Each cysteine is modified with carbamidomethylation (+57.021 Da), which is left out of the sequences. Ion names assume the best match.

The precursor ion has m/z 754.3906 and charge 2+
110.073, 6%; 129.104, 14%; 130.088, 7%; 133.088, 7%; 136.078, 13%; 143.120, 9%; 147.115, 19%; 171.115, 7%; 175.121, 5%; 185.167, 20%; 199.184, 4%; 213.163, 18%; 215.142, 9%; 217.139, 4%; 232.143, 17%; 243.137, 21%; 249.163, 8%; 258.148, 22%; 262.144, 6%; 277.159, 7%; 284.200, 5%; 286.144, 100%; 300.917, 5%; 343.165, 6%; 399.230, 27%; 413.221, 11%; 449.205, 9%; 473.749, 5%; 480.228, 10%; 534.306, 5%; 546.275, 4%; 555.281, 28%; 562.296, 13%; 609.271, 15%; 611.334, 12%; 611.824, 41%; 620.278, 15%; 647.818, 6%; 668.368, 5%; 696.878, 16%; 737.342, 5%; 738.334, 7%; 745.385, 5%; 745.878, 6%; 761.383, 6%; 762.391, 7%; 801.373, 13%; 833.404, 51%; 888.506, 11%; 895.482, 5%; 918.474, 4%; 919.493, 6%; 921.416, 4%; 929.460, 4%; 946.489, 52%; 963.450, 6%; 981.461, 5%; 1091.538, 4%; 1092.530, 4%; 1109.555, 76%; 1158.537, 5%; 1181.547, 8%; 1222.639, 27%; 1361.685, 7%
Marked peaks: 147.115 [y1], 262.144 [y2], 620.278 [y5], 833.404 [y7], 946.489 [y8], 473.749 [y8^2+], 1109.555 [y9], 555.281 [y9^2+], 1222.639 [y10], 611.824 [y10^2+], 668.368 [y11^2+], 696.878 [y12^2+], 286.144 [b3], 399.230 [b4], 562.296 [b5], 888.506 [b8], 129.104 [y1-H2O], 130.088 [y1-NH3], 929.460 [y8-NH3], 1091.538 [y9-H2O], 1092.530 [y9-NH3], 546.275 [y9-H2O^2+], 258.148 [a3], 745.385 [p-H2O^2+], 745.878 [p-NH3^2+], 143.120 [GI-CO internal], 171.115 [GI internal], 249.163 [IY-CO internal], 277.159 [IY internal], 284.200 [GII internal], 136.078 [imm. Y]
Peptide candidates:
1. DGIIYIGRPTCDK (99%)
PTMs: only the fixed ones
Elemental formula: C65H106N18O21S
Precursor mass error: +11.0 ppm
Bond coverage: 9 of 12
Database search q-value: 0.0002
Neutral mass: 1506.767 Da
Residues whose order the peaks leave open: G7-R8, P9-C11

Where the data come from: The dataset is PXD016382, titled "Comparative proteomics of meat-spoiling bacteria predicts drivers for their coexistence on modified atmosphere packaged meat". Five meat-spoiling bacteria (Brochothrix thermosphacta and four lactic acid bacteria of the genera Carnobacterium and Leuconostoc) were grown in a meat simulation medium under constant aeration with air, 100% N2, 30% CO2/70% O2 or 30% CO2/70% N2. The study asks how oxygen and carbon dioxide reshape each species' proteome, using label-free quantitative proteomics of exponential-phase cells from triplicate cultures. Recorded for this sample: material: bacterial cells; medium: meat simulation medium; time: exponential growth phase. Cleavage enzyme: trypsin. MS/MS on Q Exactive HF-X, fragmentation by HCD.